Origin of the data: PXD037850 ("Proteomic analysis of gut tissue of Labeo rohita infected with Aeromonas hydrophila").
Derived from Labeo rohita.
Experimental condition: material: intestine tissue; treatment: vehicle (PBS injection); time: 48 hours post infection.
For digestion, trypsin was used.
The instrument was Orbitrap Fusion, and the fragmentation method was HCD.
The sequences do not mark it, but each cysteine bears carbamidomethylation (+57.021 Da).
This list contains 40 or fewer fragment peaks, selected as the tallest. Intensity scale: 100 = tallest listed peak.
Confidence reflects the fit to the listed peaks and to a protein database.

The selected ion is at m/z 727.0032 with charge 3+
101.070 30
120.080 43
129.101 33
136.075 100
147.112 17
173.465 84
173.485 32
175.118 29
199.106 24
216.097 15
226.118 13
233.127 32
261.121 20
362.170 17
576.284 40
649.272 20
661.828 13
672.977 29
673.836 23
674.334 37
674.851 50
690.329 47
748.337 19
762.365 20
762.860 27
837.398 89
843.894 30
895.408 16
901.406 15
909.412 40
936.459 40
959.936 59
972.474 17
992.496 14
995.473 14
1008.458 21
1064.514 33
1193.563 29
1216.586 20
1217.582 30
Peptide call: YPTMYSDKEQVFNCIQR (near certain)
Mods: only the fixed ones; Molecular formula: C95H143N25O30S2; Matched intensity: 60%; Bond coverage: 12 of 16
Fragment ions: 136.075 is Y immonium, 837.398 is y6, 959.936 is y15^2, 690.329 is y5, 120.080 is F immonium, 909.412 is y14^2, 576.284 is y4, 936.459 is y7, 1064.514 is y8, 233.127 is a2, 843.894 is y13^2, 101.070 is Q immonium, 175.118 is y1, 1193.563 is y9, 762.860 is y12^2 13C, 199.106 is internal PT, 1008.458 is y16^2, 261.121 is b2, 762.365 is y12^2, 362.170 is b3